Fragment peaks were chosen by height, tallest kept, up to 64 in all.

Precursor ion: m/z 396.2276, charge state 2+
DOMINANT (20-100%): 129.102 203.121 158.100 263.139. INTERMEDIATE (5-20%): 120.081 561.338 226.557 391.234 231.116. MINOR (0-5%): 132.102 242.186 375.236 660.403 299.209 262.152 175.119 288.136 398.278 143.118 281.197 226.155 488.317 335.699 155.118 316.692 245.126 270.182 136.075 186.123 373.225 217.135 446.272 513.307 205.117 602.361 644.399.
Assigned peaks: 263.139 y2 +PF | 391.234 y3 +K | 561.338 y5 +GL | 660.403 y6 +V | 231.116 b2 +MV | 288.136 b3 +G | 245.126 y2-H2O | 373.225 y3-H2O | 203.121 a2 | 226.155 internal-KP | 242.186 internal-LK | 270.182 internal-VGL | 299.209 internal-GLK | 398.278 internal-VGLK | 120.081 immonium F
Potential peptides:
* MVGLKPF | 0.95
Backbone bonds with an ion: 5 of 6
Protein match: Oligopeptide/dipeptide ABC transporter, ATP-binding protein (Ferpe_1836, H9UEE4)
Organism: Fervidobacterium pennivorans
Termini: one end was not made by the enzyme
Order taken from the database: P6-F7

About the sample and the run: The specimen is from Fervidobacterium pennivorans DSM 9078. Experimental condition: strain: DSM 9078; genome: CP003260. Protein cleavage by trypsin. Mass spectrometer used: Orbitrap Exploris 480.